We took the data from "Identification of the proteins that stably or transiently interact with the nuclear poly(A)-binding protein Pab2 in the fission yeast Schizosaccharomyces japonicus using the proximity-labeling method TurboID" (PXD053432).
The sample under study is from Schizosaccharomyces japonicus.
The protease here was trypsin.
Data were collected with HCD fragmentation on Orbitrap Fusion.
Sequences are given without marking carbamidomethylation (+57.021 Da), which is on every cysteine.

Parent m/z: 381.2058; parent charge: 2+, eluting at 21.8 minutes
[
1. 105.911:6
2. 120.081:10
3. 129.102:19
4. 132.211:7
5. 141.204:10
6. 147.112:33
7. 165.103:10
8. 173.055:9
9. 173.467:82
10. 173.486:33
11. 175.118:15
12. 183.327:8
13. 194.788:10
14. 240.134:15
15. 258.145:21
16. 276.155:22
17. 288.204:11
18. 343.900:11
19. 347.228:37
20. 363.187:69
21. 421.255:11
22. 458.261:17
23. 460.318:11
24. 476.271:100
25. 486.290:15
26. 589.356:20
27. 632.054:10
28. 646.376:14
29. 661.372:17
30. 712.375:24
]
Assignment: DGLLSEK
Confidence: firm
Also possible: none found
Cleavages seen: 6 of 6; Species: Schizosaccharomyces japonicus; Stretches of unproven order: none
Ion assignments: 129.102 [y1-18], 147.112 [y1], 173.055 [b2], 258.145 [a3], 276.155 [y2], 363.187 [y3], 458.261 [y4-18], 476.271 [y4], 589.356 [y5], 646.376 [y6]